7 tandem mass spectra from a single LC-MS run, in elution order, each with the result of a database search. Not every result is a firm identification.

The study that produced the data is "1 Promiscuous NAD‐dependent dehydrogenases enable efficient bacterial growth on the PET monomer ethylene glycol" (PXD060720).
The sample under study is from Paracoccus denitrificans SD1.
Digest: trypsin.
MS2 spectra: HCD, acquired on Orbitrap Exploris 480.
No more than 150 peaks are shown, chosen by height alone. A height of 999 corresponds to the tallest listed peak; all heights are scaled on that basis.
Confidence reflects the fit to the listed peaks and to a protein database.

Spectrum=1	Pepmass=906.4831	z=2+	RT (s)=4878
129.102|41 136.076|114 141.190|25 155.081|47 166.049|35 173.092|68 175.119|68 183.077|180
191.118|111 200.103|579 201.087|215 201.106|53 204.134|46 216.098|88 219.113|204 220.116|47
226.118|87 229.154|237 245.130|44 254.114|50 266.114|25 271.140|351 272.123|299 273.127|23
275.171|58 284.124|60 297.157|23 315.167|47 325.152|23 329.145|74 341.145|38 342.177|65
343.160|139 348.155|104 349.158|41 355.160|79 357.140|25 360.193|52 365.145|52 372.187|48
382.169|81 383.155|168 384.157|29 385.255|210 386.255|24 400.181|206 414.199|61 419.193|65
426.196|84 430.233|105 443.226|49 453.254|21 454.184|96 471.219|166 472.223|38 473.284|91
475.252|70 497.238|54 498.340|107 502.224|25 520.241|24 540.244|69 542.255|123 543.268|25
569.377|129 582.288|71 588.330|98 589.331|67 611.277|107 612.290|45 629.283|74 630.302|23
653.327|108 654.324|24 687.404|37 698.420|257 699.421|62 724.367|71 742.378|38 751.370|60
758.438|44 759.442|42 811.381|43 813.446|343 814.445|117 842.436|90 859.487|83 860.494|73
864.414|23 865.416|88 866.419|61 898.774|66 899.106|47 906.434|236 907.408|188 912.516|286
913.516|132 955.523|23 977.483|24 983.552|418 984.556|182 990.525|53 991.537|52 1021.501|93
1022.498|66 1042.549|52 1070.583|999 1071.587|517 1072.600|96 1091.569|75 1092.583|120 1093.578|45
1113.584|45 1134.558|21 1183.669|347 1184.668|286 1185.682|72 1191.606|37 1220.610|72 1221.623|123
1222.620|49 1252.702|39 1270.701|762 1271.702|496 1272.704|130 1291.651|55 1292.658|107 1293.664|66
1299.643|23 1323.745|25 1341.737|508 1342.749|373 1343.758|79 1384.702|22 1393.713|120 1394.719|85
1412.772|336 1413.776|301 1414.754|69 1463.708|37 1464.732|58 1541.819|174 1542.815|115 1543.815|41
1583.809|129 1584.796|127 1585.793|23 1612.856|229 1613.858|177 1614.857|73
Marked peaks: nothing assigned
Interpretation: no confident match
Some peaks fit a peptide that may have been co-isolated: FAEATAETMTAVLAEAGK (2+), giving y2+ = 204.134; b2+ = 219.113; y3+ = 275.171; b3+ = 348.155; b4+ = 419.193; y5+ = 475.252; b5+ = 520.241; y7+ = 687.404; y8+ = 758.438; y9+ = 859.487; y10+ = 990.525; y13+ = 1291.651

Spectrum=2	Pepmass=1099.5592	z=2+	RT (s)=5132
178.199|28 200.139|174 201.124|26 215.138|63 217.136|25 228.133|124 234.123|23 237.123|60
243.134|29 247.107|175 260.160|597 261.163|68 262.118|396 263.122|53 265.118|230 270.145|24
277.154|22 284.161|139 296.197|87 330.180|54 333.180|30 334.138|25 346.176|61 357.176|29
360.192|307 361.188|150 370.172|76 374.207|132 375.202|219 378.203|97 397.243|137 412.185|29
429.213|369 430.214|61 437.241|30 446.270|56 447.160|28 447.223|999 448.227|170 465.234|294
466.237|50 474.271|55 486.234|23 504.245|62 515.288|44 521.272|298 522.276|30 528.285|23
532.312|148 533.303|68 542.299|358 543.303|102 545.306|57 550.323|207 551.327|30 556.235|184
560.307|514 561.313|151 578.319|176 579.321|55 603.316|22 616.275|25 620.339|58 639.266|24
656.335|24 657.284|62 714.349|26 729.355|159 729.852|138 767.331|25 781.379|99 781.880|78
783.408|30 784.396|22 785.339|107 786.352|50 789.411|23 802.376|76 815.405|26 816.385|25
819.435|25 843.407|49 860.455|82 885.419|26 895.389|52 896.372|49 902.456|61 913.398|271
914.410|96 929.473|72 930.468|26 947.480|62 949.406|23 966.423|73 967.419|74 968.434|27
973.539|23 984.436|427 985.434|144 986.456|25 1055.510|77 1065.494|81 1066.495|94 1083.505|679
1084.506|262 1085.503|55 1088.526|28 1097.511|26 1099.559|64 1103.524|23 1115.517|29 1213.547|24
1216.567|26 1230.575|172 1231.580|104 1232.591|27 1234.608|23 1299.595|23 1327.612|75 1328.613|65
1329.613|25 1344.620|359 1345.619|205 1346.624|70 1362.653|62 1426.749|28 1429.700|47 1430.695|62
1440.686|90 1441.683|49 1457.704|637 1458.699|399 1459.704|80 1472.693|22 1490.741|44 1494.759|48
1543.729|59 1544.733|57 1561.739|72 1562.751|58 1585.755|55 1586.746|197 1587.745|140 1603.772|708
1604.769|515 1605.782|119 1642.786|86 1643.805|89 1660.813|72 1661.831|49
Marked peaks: nothing assigned
Interpretation: unknown

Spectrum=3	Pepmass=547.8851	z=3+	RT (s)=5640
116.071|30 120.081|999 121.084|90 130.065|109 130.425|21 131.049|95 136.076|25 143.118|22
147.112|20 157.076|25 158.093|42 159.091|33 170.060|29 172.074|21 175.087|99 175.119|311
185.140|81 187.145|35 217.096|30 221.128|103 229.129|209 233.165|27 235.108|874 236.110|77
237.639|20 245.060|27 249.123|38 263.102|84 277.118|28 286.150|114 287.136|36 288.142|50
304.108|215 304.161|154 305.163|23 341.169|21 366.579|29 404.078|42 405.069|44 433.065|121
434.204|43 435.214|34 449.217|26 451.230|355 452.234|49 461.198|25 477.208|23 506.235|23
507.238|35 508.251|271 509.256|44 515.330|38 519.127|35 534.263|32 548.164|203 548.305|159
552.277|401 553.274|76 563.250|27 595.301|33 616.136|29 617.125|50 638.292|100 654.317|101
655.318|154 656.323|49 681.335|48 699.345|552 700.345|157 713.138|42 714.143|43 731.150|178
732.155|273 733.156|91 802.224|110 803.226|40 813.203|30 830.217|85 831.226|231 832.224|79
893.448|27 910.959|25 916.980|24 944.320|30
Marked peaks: nothing assigned
Interpretation: unknown

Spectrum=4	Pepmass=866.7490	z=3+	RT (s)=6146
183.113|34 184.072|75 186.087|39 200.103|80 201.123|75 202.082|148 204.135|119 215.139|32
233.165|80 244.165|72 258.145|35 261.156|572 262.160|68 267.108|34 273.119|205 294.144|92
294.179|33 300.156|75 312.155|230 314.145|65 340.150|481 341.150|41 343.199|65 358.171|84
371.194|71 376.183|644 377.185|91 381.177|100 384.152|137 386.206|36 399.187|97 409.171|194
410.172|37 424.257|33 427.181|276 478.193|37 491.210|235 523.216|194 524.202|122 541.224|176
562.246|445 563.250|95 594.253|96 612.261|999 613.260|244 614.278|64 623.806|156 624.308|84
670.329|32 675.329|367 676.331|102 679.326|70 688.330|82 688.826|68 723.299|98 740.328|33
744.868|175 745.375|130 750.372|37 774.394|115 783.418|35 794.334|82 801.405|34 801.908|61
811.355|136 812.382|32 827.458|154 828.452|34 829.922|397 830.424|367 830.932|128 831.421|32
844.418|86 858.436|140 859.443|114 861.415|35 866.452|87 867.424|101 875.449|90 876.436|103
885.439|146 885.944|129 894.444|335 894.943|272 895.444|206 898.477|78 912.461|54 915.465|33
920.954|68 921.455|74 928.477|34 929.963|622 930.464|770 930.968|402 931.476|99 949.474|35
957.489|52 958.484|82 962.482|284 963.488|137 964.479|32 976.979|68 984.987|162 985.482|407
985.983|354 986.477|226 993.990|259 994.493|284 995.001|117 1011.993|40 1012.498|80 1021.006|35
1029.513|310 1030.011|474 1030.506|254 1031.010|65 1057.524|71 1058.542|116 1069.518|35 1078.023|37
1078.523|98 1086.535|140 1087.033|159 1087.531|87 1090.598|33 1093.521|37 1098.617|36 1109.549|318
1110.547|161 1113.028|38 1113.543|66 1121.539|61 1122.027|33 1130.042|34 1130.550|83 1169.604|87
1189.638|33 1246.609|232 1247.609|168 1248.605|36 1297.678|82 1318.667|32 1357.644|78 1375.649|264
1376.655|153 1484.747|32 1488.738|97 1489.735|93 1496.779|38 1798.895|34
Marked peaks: nothing assigned
Interpretation: unassigned

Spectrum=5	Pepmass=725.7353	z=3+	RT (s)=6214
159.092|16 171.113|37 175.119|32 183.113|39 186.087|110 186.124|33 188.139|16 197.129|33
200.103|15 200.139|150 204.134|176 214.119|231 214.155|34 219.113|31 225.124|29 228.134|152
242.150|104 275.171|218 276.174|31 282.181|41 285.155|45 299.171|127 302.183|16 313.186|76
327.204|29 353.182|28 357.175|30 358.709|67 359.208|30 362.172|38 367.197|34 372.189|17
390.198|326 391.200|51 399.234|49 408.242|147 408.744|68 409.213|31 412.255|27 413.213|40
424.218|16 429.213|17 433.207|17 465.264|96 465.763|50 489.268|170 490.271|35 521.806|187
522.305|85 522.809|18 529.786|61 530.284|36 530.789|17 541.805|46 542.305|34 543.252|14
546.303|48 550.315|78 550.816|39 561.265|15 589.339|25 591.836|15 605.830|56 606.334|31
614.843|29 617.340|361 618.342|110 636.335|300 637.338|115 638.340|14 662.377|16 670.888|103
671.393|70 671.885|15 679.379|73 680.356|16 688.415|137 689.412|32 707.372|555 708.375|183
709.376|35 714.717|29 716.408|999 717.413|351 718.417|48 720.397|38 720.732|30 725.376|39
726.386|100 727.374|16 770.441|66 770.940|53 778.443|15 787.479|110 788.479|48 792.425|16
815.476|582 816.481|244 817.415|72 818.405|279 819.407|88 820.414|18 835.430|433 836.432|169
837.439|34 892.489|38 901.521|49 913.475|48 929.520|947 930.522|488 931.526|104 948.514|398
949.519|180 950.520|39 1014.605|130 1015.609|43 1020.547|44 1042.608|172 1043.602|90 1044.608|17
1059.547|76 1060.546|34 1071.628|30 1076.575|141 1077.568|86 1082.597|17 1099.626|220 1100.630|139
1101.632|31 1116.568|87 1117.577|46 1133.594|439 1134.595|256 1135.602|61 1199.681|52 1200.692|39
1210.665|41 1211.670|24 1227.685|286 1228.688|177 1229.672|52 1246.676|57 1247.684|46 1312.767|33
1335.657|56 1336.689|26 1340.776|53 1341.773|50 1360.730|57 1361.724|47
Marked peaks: nothing assigned
Interpretation: none found
Some peaks fit a peptide that may have been co-isolated: NLEGVDVLPSMGANVYDILR (3+), giving y1+ = 175.119; b2+ = 228.134; b3+ = 357.175; y5+ = 679.379; y6+ = 778.443; y7+ = 892.489; y9+ = 1020.547

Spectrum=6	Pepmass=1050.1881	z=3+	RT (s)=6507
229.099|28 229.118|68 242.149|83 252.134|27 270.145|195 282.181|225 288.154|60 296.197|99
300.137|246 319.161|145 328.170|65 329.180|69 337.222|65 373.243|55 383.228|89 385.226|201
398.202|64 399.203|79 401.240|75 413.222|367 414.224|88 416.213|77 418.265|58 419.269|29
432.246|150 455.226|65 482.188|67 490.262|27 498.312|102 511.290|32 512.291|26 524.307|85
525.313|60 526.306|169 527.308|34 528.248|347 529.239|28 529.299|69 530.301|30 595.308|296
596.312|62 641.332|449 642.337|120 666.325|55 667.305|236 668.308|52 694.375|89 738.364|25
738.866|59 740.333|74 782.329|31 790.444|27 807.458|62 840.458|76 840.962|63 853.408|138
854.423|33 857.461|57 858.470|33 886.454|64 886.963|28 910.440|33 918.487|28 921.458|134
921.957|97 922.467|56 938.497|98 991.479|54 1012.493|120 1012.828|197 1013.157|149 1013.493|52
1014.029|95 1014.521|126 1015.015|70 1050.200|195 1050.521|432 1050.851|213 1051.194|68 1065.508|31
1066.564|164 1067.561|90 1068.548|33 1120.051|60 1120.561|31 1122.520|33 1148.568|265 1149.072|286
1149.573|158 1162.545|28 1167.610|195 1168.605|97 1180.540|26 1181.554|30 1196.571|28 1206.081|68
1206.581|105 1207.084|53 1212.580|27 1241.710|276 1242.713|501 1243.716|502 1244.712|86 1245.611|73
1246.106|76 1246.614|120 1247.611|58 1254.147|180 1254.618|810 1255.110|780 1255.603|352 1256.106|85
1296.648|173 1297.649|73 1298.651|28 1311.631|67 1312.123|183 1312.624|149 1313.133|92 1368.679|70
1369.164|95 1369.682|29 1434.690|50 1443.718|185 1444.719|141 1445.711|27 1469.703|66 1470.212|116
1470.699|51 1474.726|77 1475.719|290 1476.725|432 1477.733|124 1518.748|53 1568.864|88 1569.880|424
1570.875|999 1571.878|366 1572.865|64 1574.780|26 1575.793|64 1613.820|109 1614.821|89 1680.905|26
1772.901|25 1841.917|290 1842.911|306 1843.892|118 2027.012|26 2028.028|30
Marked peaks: nothing assigned
Interpretation: no reliable match
Some peaks fit a peptide that may have been co-isolated: IPAMIDPNGPDGKPMGLFETGAMLVYLGDK (3+), giving b3+ = 282.181; y3+ = 319.161; b4+ = 413.222; y4+ = 432.246; b5+ = 526.306; y5+ = 595.308; b6+ = 641.332; y6+ = 694.375; y7+ = 807.458; y8+ = 938.497; y10+ = 1066.564; y11+ = 1167.610; y12+ = 1296.648; y13+ = 1443.718; y15+ = 1613.820; y17+ = 1841.917

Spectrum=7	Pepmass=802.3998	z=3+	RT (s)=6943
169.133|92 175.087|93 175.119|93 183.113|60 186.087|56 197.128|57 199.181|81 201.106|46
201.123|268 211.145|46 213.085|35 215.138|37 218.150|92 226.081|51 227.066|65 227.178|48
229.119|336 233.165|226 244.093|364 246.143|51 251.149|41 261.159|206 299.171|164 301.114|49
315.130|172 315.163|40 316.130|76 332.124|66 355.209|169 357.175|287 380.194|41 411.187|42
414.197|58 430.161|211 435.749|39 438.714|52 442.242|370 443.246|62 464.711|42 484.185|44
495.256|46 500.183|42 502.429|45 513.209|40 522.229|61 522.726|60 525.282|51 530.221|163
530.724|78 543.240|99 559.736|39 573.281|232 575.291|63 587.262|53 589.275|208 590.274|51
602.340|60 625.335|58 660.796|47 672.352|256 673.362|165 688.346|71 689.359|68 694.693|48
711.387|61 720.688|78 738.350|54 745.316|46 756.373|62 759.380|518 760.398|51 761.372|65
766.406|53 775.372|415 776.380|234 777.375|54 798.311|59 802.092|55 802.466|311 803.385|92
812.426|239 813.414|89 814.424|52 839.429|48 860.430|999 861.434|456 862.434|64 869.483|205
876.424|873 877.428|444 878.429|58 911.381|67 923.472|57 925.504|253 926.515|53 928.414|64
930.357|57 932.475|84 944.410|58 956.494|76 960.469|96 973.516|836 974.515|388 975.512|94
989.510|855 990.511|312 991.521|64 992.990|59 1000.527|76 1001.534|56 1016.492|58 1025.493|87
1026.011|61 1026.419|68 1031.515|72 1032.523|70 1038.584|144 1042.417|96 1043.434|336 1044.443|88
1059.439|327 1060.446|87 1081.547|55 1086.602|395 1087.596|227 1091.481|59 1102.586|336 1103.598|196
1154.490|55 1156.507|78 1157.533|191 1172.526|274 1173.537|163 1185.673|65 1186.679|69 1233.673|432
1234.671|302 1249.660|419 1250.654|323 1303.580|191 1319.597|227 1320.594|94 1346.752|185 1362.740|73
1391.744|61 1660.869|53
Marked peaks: nothing assigned
Interpretation: unknown